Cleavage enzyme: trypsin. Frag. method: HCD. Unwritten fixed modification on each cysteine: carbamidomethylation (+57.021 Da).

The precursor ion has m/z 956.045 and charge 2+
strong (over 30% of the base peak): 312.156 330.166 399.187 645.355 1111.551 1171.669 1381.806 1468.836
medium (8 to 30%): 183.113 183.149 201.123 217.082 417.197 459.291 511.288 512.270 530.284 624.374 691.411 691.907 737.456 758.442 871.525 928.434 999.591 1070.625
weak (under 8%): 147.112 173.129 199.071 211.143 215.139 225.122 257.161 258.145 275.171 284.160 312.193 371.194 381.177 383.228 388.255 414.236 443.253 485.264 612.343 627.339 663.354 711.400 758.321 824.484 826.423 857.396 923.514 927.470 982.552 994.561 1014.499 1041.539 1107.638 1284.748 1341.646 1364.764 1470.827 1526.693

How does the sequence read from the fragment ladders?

Charge 2+ and m/z 956.045 put the neutral mass of the precursor at 1910.075 Da.

Beginning at water plus a proton (19.018), read the y ions from the C-terminus:
y1 147.112: +128.094 = K
y2 275.171: +128.059 = Q
y3 388.255: +113.084 = L/I
y4 459.291: +71.036 = A
y? 645.355: +186.064 = maybe W, or A + D, or E + G; order not shown
y? 758.442: +113.087 = L/I
y? 871.525: +113.083 = L/I
y? 999.591: +128.066 = Q
y? 1070.625: +71.034 = A
y? 1171.669: +101.044 = T
y? 1284.748: +113.079 = L/I
y? 1381.806: +97.058 = P
y? 1468.836: +87.030 = S
Between the last y ion and the whole peptide (MH+): 442.25 = a gap, left open

Here is the b series, read from the N-terminus and starting from a proton (1.007):
b2 201.123: +200.116 = maybe L/I + S, or T + V; order not shown
b3 330.166: +129.043 = E
b4 443.253: +113.087 = L/I
b5 530.284: +87.031 = S
b6 627.339: +97.055 = P

From these steps alone: [gap 200.116]ELSPLTAQLL[gap 186.064]ALQK. Leu and Ile weigh the same, so both are written L.

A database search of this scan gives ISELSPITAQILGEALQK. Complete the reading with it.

The gap of 200.116 is IS, calculated 200.116.
The gap of 186.064 is GE, calculated 186.064.
The whole peptide comes to 1910.072 Da, against 1910.075 measured.

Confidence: 99%
Interpreted peaks: 1381.806 = y13, 312.156 = b3-18, 1171.669 = y11, 330.166 = b3, 645.355 = y6, 1468.836 = y14, 758.442 = y7, 1070.625 = y10, 201.123 = b2, 871.525 = y8, 999.591 = y9, 459.291 = y4, 417.197 = int. SELS, 183.149 = int. PI-28, 691.907 = y13(2+) iso1, 217.082 = int. SE, 691.411 = y13(2+), 511.288 = int. PITAQ, 624.374 = int. PITAQI, 512.270 = b5-18, 183.113 = b2-18, 530.284 = b5, 627.339 = b6, 388.255 = y3, 443.253 = b4, 982.552 = y9-17, 371.194 = int. LGEA, 275.171 = y2, 312.193 = int. PIT, 1284.748 = y12, 211.143 = int. PI, 215.139 = int. IT, 173.129 = a2, 383.228 = int. PITA, 199.071 = int. SE-18, 258.145 = y2-17, 147.112 = y1, 257.161 = y2-18, 1364.764 = y13-17, 414.236 = int. ITAQ
Likely co-fragmented peptide: VPSTEDLDAIEGIDANDPSTYNGLFGR (3+), giving 284.160 = b3, 663.354 = y6, 826.423 = y7, 927.470 = y8, 1014.499 = y9, 1111.551 = y10, 1526.693 = y14